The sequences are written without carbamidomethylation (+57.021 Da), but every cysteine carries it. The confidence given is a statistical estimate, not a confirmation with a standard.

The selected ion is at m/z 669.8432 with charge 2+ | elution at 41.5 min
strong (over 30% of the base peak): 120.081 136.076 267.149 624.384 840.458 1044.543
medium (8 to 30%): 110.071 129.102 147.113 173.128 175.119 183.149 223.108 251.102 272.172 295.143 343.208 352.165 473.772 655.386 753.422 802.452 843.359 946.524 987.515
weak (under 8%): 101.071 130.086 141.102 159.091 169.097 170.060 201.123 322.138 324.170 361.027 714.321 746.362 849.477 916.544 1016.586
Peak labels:
y1 175.119
y2 272.172
y3 343.208
y6 624.384
y7 753.422
y8 840.458
y9 987.515
y10 1044.543
b2 295.143
b3 352.165
a2 267.149
a3 324.170
internal AP-CO 141.102
internal AP 169.097
immonium F 120.081
Leading candidate: FFGFSEPLAAPR
Assignment confidence: confident
Formula: C65H91N15O16
Calculated monoisotopic mass: 1337.6768 Da
Explained intensity: 60%
Cleavages seen: 8 of 11
Precursor neutral mass: 1337.672 Da
Order not fixed by the main ion series: P7-A9

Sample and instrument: The origin of the sample is Homo sapiens. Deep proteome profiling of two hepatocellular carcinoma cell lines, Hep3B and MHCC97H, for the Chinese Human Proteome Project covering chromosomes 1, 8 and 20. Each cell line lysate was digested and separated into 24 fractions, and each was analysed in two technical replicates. The sample: run type: fraction series; strain: Hep3B; material: cells; health: hepatocellular carcinoma; method: Q Exactive, data-dependent LC-MS/MS; fraction: fraction 17. The peptide ions were fragmented by HCD.